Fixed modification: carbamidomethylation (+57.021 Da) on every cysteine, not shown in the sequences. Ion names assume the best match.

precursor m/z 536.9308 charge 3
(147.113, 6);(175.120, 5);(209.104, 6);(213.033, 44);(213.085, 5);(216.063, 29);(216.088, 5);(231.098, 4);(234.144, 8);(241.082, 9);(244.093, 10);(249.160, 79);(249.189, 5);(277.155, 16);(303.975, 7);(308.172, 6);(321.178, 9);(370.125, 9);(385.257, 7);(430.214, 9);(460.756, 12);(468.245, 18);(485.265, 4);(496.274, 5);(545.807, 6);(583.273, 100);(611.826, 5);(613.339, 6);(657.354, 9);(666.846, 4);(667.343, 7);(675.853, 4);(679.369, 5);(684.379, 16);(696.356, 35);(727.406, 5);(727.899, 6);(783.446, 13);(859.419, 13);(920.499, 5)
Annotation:
175.12 y1
231.10 a2
241.08 b2-H2O
308.17 int(VAH)
370.13 b3-H2O
385.26 y3
460.76 y8++
496.27 y9++
545.81 y10++
613.34 y5
666.85 y12-H2O++
667.34 y6-NH3
675.85 y12++
684.38 y6
783.45 y7
920.50 y8
Peptide call: EEEMVAHVANNPIR
Assignment confidence: 0.99
Modifications: none
Molecular formula: C67H109N21O23S
Mass error: -1.3 ppm
Share of listed intensity explained: 21%
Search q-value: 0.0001
Species: Danio rerio
Observed mass: 1607.771 Da
Stretches of unproven order: E3-M4, P12-I13

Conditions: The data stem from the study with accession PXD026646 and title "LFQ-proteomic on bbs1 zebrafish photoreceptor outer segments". The sample is from Danio rerio. Experimental condition: material: photoreceptor outer segments (retina); genotype: bbs1 knockout; time: adult, 5 months; extract: sucrose gradient enriched outer segments. Enzyme used for proteolysis: trypsin. Instrument used: Q Exactive HF. Fragmentation used: HCD.